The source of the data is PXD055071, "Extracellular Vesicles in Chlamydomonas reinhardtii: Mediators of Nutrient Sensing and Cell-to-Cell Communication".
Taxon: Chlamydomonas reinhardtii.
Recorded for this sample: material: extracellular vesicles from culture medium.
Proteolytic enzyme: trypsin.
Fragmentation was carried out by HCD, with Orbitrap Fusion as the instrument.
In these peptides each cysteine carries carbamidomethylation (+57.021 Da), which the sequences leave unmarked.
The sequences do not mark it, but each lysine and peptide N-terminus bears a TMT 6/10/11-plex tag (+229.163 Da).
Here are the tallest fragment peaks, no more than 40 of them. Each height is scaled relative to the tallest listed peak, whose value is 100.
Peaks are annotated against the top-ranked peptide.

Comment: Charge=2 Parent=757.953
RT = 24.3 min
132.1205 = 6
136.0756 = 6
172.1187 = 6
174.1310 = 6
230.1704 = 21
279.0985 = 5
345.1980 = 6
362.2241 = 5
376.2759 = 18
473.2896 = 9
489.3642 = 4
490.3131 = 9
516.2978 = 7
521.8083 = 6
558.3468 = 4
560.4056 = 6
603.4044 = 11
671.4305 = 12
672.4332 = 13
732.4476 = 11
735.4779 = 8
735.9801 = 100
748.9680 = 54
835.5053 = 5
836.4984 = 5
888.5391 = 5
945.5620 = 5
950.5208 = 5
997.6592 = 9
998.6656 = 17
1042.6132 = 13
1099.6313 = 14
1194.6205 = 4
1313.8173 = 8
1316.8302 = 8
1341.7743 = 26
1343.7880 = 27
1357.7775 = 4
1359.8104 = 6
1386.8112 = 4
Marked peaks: none
Match: not identified
Neutral mass: 1513.891 Da